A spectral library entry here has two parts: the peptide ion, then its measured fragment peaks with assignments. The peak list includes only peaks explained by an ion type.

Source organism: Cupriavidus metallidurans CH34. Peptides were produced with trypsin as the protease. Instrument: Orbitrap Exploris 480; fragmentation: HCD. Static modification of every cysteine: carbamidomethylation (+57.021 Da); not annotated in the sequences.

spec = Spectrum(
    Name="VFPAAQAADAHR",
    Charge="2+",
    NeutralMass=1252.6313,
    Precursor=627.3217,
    mz=[141.102, 169.097, 175.119, 200.102, 219.149, 240.134, 247.144, 271.139, 368.193, 375.689, 383.214, 420.208, 439.233, 498.243, 504.256, 569.284, 577.789, 640.317, 751.356, 768.375, 822.391, 839.412, 893.418, 910.450, 1007.502],
    h=[54.5, 74.4, 52.6, 8.1, 71.4, 42.6, 22.9, 7.9, 19.0, 6.7, 50.7, 15.7, 9.8, 16.9, 84.8, 33.0, 8.1, 74.5, 11.6, 42.1, 11.1, 99.3, 9.2, 59.4, 100.0],
    label=["int(PA-CO)", "int(PA)", "y1", "int(AQ)", "a2", "int(PAA)", "b2", "int(AAQ)", "int(PAAQ)", "y7-H2O++", "y3", "y8++", "int(PAAQA)", "y4", "y10++", "y5", "y11++", "y6", "y7-NH3", "y7", "y8-NH3", "y8", "y9-NH3", "y9", "y10"]
)
Certainty: 99%